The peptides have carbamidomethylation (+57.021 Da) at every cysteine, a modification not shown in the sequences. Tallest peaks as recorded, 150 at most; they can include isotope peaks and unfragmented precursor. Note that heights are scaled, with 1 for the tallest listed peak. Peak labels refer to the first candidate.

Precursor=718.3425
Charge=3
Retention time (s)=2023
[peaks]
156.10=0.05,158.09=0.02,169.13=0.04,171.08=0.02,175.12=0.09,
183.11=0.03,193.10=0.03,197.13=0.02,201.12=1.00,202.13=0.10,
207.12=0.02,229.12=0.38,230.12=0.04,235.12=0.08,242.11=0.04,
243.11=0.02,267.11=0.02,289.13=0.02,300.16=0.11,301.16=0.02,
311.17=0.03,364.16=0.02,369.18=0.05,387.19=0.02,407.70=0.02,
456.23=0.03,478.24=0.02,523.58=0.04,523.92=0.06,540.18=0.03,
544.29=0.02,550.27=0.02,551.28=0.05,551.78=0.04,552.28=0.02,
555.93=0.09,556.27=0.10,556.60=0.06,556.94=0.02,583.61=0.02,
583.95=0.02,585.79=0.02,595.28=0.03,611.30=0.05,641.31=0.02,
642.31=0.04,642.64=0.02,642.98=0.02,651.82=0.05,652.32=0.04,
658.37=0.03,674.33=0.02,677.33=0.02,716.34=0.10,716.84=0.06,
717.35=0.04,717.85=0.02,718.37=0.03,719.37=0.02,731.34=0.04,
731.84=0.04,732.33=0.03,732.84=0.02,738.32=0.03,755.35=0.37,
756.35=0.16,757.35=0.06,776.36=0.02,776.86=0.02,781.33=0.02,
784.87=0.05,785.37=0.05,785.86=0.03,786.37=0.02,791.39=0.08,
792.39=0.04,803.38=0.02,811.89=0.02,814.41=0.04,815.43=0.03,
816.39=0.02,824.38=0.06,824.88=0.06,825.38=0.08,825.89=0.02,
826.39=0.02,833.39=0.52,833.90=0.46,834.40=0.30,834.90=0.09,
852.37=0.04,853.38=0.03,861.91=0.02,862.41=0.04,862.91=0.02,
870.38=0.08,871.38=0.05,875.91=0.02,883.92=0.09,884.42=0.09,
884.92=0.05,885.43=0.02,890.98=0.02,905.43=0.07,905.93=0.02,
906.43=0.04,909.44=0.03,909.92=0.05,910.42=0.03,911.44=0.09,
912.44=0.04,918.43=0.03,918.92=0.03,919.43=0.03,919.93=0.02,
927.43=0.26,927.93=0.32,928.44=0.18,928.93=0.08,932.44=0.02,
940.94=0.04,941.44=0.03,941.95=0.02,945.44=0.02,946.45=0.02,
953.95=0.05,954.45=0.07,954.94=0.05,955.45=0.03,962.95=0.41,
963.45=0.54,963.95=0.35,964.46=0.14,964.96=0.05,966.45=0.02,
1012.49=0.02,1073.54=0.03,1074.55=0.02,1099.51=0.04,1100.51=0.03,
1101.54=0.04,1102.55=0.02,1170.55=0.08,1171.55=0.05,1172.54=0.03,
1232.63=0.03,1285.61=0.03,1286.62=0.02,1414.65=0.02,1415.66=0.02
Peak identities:
y1 +R	175.12
y4 +ATM	478.24
y5 +Y	641.31
y6 +N	755.35
y7 +N[Deamidated]	870.38
y9(2+) +YR	595.28
y10(2+) +L	651.82
y11(2+) +E	716.34
y12(2+) +H	784.87
y13(2+) +P	833.39
y14(2+) +T	883.92
y15(2+) +S	927.43
y16(2+) +A	962.95
b2 +DI	229.12
b3 +A	300.16
b4 +S	387.19
y1-NH3	158.09
y2-NH3	289.13
y6-NH3	738.32
y7-H2O	852.37
y10-NH3	1285.61
y11-NH3	1414.65
y12-NH3(2+)	776.36
y15-H2O(2+)	918.43
y16-H2O(2+)	953.95
b4-H2O	369.18
a2	201.12
internal-PH-CO	207.12
internal-PH	235.12
internal-HE	267.11
internal-PHE	364.16
a2 iso1	202.13
b2 iso1	230.12
b3 iso1	301.16
y10(2+) iso1	652.32
y11(2+) iso1	716.84
y11(2+) iso2	717.35
y11(2+) iso3	717.85
y6 iso1	756.35
y6 iso2	757.35
y12-NH3(2+) iso1	776.86
y12(2+) iso1	785.37
y12(2+) iso2	785.86
y12(2+) iso3	786.37
y13(2+) iso1	833.90
y13(2+) iso2	834.40
y13(2+) iso3	834.90
y7-H2O iso1	853.38
y7 iso1	871.38
y14(2+) iso1	884.42
y14(2+) iso2	884.92
y15-H2O(2+) iso1	918.92
y15-H2O(2+) iso2	919.43
y15-H2O(2+) iso3	919.93
y15(2+) iso1	927.93
y15(2+) iso2	928.44
y15(2+) iso3	928.93
y16-H2O(2+) iso1	954.45
y16(2+) iso1	963.45
y16(2+) iso2	963.95
y16(2+) iso3	964.46
y10-NH3 iso1	1286.62
y11-NH3 iso1	1415.66
Matches:
1. DIASTPHELYRN[Deamidated]NYATMR (confidence 95%)
Calculated monoisotopic mass: 2152.0008 Da | Intensity explained: 72% | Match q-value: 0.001 | Precursor neutral mass: 2152.006 Da

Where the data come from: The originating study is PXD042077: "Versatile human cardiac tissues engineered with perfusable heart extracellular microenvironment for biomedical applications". The specimen is from Sus scrofa domesticus. Decellularized porcine heart extracellular matrix (HEM) hydrogel, used as a scaffold for engineered human cardiac tissues, was profiled by bottom-up proteomics. The design tests reproducibility across production batches from one donor (A#1–A#3) and across different donor hearts (A, B, C). Experimental condition: material: decellularized heart extracellular matrix hydrogel. Protease used: trypsin. The spectra come from Q Exactive HF, and fragmentation was by HCD.